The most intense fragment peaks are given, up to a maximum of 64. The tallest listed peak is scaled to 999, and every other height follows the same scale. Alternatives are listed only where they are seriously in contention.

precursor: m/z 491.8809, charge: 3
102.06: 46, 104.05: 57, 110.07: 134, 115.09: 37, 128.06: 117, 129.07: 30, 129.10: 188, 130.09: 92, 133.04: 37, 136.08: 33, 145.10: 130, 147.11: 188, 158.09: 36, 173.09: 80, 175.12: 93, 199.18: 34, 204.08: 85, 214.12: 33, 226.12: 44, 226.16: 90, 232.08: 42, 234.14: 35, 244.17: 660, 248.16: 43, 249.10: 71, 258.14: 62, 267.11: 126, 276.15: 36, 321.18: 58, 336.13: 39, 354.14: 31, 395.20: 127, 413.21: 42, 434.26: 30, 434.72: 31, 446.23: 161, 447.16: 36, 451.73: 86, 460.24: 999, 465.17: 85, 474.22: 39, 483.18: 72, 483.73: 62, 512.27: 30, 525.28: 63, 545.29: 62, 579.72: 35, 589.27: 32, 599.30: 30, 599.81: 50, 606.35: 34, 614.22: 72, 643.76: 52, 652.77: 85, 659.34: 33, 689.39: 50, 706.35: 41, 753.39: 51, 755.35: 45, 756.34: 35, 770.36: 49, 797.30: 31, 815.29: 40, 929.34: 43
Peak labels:
y_1 +K 147.11
y_2 +P 244.17
y_4 +SD 446.23
y_5 +V 545.29
y_6 +N 659.34
b_2 +EH 267.11
b_3 +S 354.14
b_4 +E 483.18
b_5 +M 614.22
b_7 +SN 815.29
b_8 +N 929.34
b_8^2 465.17
y_1-18 129.10
y_1-17 130.09
y_2-18 226.16
y_7-17 756.34
b_2-18 249.10
b_3-18 336.13
b_7-18 797.30
a_1 102.06
internal-MSNN 447.16
immonium M 104.05
immonium H 110.07
Interpretation: EHSEMSNNVSDPK
Confidence in the match: 0.99
Lower-ranked matches: none
Mods: none
Calculated mass: 1472.6202 Da
Precursor error: +0.5 ppm
Explained intensity: 43%
Protein: DNA-binding protein SATB1 (SATB1, Q01826)
Taxon: Homo sapiens
Residues whose order the peaks leave open: E1-H2, S6-N7, S10-D11

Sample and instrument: Source organism: Homo sapiens. Conditions of this sample: time: 7 h; method: label-free. Protease used: trypsin. Fragmented by HCD.